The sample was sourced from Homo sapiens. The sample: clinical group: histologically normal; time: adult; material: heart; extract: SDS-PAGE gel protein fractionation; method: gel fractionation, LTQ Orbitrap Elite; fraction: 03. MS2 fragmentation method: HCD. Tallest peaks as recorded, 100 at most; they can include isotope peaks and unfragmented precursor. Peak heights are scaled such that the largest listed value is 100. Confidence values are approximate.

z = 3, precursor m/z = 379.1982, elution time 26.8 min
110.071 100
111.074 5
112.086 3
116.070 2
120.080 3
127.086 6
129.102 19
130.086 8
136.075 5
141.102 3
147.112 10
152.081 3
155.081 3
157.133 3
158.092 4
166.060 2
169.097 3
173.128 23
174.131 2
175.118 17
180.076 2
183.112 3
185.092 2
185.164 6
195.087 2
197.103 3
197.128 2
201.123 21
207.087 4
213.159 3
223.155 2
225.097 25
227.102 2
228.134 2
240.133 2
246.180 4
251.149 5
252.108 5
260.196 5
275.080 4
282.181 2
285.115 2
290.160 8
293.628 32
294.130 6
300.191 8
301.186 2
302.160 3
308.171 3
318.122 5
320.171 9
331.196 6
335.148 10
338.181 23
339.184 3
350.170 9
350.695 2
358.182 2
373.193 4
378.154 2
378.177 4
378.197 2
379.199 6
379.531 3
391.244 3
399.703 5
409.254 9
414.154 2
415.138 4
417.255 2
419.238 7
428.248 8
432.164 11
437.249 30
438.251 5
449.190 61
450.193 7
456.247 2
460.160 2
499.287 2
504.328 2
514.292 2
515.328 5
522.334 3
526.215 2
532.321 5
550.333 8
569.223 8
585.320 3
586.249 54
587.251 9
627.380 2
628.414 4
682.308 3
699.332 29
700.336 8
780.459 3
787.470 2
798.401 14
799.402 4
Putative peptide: HSLVLHNC[+57.0215]R - 0.99
Error: +1.0 ppm
Bonds covered: 7 of 8
Source protein: Titin (TTN, Q8WZ42)
Organism: Homo sapiens
Stretches of unproven order: H1-S2
Peak annotations:
110.071 → H immonium
111.074 → H immonium iso1
112.086 → R-17 immonium
158.092 → y1-17
173.128 → internal SL-28
174.131 → internal SL-28 iso1
175.118 → y1
183.112 → internal SL-18
185.164 → internal LV-28
197.103 → a2
201.123 → internal SL
207.087 → b2-18
213.159 → internal LV
223.155 → internal LH-28
225.097 → b2
251.149 → internal LH
252.108 → internal HN
275.080 → internal NC[+57.0215]
282.181 → internal SLV-18
285.115 → y4-17^2+
293.628 → y4^2+
294.130 → y4^2+ iso1
300.191 → internal SLV
318.122 → y2-17
320.171 → b3-18
335.148 → y2
338.181 → b3
339.184 → b3 iso1
350.170 → y5^2+
373.193 → precursor-18^3+
379.199 → precursor^3+
379.531 → precursor^3+ iso1
399.703 → y6^2+
409.254 → a4
419.238 → b4-18
432.164 → y3-17
437.249 → b4
438.251 → b4 iso1
449.190 → y3
450.193 → y3 iso1
456.247 → y7^2+
522.334 → a5
532.321 → b5-18
550.333 → b5
569.223 → y4-17
586.249 → y4
587.251 → y4 iso1
682.308 → y5-17
699.332 → y5
700.336 → y5 iso1
798.401 → y6
799.402 → y6 iso1